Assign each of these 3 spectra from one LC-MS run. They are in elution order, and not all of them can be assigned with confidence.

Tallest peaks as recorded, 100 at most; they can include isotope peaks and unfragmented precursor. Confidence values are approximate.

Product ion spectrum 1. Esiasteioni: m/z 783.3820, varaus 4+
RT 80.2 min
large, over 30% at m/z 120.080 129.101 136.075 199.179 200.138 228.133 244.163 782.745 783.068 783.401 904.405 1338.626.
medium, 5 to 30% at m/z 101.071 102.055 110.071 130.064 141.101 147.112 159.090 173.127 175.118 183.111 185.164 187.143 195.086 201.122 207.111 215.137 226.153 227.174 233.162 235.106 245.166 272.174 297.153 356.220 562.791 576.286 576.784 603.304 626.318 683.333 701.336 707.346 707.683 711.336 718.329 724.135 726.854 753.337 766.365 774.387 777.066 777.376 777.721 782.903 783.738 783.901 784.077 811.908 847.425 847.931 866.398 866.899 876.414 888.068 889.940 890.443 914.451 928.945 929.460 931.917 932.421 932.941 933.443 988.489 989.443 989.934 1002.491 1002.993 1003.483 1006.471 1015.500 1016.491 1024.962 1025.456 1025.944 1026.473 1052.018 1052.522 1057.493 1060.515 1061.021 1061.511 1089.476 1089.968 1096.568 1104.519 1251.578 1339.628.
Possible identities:
- ILEIK[GG]QIEADMSNTAEWEQRPTQER selected as M+1 (0.70)
- ILEIK[GG]Q[Deamidated]IEADMSNTAEWEQRPTQER (0.20)
The 1 Da shift has two readings: isotope or deamidation.
Peaks accounted for, taking the likeliest candidate:
- y1, 175.118
- y14^2, 866.398
- y15^2, 931.917
- y16^2, 989.443
- y17^2, 1024.962
- y18^2, 1089.476
- b2, 227.174
- b3, 356.220
- y8-17, 1026.473
- a2, 199.179
- imm Q, 101.071
- imm E, 102.055
- imm W, 159.090
- y14^2 iso1, 866.899
- y15^2 iso1, 932.421
- y17^2 iso1, 1025.456

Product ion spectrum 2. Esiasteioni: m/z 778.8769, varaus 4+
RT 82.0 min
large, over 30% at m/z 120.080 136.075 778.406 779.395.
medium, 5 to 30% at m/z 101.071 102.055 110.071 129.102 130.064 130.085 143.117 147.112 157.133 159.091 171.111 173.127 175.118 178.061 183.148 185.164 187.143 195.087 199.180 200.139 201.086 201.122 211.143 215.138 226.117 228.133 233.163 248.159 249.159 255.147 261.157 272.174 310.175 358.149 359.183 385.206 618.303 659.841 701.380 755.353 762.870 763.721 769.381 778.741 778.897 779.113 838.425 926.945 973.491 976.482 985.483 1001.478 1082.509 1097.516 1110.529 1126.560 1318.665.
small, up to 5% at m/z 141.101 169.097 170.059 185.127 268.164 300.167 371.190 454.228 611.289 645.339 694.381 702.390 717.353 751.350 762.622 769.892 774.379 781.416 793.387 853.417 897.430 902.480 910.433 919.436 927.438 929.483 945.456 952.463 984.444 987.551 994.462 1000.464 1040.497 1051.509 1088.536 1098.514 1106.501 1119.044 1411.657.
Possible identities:
- EN[Deamidated]PMFRVGLDVFEEEPFMK[GG]PGLADTK selected as M+1 (0.65)
- ENPMFRVGLDVFEEEPFMK[GG]PGLADTK selected as M+2 (0.10)
- none of these (0.25)
The 1 Da shift has two readings: isotope or deamidation.
Peaks accounted for, taking the likeliest candidate:
- y1, 147.112
- y2, 248.159
- y7, 701.380
- y11, 1318.665
- y11^2, 659.841
- y14^2, 853.417
- y15^2, 926.945
- y15^3, 618.303
- y16^2, 976.482
- y19^2, 1119.044
- y1-18, 129.102
- y1-17, 130.085
- y19-17^2, 1110.529
- a1, 102.055
- p-17^4, 774.379
- int(PGL), 268.164
- int(VGLD), 385.206
- int(PGLAD), 454.228
- imm F, 120.080
- y7 iso1, 702.390

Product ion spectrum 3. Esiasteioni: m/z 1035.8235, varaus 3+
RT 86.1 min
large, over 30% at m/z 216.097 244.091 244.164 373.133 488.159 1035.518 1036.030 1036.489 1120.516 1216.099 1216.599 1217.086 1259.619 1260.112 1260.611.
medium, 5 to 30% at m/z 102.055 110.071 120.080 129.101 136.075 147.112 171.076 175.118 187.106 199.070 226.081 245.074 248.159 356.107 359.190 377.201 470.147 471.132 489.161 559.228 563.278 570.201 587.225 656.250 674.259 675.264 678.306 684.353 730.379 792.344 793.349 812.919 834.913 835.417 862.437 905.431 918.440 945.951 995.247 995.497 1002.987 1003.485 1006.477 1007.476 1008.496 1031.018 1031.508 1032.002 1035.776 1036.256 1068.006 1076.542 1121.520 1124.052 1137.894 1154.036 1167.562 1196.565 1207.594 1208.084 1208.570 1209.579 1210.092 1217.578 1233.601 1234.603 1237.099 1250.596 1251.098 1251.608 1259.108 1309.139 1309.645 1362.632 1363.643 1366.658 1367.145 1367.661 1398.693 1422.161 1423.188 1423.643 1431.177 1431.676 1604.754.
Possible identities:
- NEEDVSPSLEGLTEK[GG]EINTLNDWETK selected as M+1 (0.99)
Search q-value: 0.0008
Protein's organism: Arabidopsis thaliana
Residues the ladder does not order: N1-E2, L9-E10, G11-K15
Peaks accounted for:
- y1, 147.112
- y2, 248.159
- y3, 377.201
- y4, 563.278
- y5, 678.306
- y6, 792.344
- y7, 905.431
- y8, 1006.477
- y9, 1120.516
- y10, 1233.601
- y11, 1362.632
- y16^2, 1002.987
- y18^2, 1124.052
- y19^2, 1167.562
- y20^2, 1216.099
- y21^2, 1259.619
- y22^2, 1309.139
- y23^2, 1366.658
- y24^2, 1431.177
- b2, 244.091
- b3, 373.133
- b4, 488.159
- b5, 587.225
- b6, 674.259
- y1-18, 129.101
- y3-18, 359.190
- y21-18^2, 1250.596
- y24-18^2, 1422.161
- b2-18, 226.081
- b3-17, 356.107
- b4-18, 470.147
- b4-17, 471.132
- b5-17, 570.201
- b6-18, 656.250
- a2, 216.097
- a5, 559.228
- int(VS), 187.106
- int(ED), 245.074
- imm E, 102.055
- b4 iso1, 489.161
- b6 iso1, 675.264
- y6 iso1, 793.349
- y16^2 iso1, 1003.485
- y8 iso1, 1007.476
- y9 iso1, 1121.520
- y20^2 iso1, 1216.599
- y10 iso1, 1234.603
- y21-18^2 iso1, 1251.098
- y21-18^2 iso2, 1251.608
- y21^2 iso1, 1260.112
- y21^2 iso2, 1260.611
- y22^2 iso1, 1309.645
- y11 iso1, 1363.643
- y24^2 iso1, 1431.676

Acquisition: Source species: Arabidopsis thaliana. The sample: material: seedling; treatment: dexamethasone (DEX); dose: 10 uM; time: 6 h; medium: Murashige and Skoog medium; extract: ubiquitin remnant (K-ε-GG) peptide immunoprecipitation. enzyme=trypsin. Data were collected with HCD fragmentation on Q Exactive Plus.